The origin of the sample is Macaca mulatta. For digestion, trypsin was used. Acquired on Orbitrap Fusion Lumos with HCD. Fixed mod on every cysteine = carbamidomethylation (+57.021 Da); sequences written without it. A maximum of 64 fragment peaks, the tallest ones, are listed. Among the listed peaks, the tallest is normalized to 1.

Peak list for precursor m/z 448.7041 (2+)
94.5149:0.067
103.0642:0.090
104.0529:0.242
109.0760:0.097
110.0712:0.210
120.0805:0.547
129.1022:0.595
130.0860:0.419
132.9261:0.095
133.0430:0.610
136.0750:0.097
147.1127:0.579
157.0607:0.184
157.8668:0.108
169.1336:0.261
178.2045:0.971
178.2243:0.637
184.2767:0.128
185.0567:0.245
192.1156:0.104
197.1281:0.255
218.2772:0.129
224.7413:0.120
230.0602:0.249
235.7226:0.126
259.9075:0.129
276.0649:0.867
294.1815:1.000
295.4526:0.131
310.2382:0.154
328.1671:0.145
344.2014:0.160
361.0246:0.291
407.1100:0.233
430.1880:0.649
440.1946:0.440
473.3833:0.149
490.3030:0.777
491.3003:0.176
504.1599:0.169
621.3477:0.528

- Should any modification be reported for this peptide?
  No, none.

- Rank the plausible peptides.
  CDMPVFK (95%)

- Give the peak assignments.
  imm(M)	104.0529
imm(F)	120.0805
y1-H2O	129.1022
y1-NH3	130.0860
a1	133.0430
y1	147.1127
int. PV-CO	169.1336
int. PV	197.1281
b2	276.0649
y2	294.1815
int. MPV	328.1671
b3	407.1100
p-NH3++	440.1946
y4	490.3030
b4	504.1599
y5	621.3477

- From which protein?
  Complement factor H (CFH, H9H3P6), residues 509 to 515; the same sequence is also encoded elsewhere (other genes: 1).

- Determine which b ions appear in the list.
  b2, b3 and b4.

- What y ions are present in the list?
  y1, y2, y4 and y5.